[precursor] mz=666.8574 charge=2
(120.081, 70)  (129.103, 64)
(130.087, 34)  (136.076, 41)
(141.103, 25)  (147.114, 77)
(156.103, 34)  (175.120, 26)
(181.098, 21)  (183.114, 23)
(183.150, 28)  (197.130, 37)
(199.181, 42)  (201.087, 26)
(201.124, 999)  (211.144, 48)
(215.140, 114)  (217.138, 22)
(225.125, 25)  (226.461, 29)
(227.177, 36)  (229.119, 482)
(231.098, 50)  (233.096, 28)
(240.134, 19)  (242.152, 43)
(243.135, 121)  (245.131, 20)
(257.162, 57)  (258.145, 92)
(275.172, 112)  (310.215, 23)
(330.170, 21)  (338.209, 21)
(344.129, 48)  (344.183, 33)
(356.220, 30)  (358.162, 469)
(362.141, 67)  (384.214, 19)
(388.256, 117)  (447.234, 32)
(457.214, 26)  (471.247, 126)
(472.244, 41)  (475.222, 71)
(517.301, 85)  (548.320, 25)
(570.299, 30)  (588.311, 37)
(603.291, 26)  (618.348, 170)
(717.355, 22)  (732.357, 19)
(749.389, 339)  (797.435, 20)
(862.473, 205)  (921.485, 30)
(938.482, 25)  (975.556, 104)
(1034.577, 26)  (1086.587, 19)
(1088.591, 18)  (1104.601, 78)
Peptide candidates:
1. DIELIMTELQK (high)
Molecular formula: C58H101N13O20S
Monoisotopic mass: 1331.7007 Da
Precursor error: -0.3 ppm
Share of listed intensity explained: 85%
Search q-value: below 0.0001
Measured neutral mass: 1331.700 Da
Annotation: a2 201.124, b2 229.119, b3 358.162, y6 749.389, y7 862.473, y5 618.348, b4 471.247, IE internal 243.135, y3 388.256, IE-CO internal 215.140, y2 275.172, y8 975.556, y2-NH3 258.145, y4 517.301, y9 1104.601, y1 147.114, IMTE internal 475.222, MTE internal 362.141, y1-H2O 129.103, y2-H2O 257.162, TE internal 231.098, MTE-H2O internal 344.129, LQ internal 242.152, LI-CO internal 199.181, TELQ internal 472.244, LI internal 227.177, y1-NH3 130.087, TEL internal 344.183, IEL internal 356.220, MT internal 233.096, IE-H2O internal 225.125, IM-CO internal 217.138, IEL-H2O internal 338.209, a3 330.170, IM internal 245.131, y6-NH3 732.357, y9-H2O 1086.587

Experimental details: The protein sample was treated with trypsin for digestion. The technique used to fragment the peptides was HCD.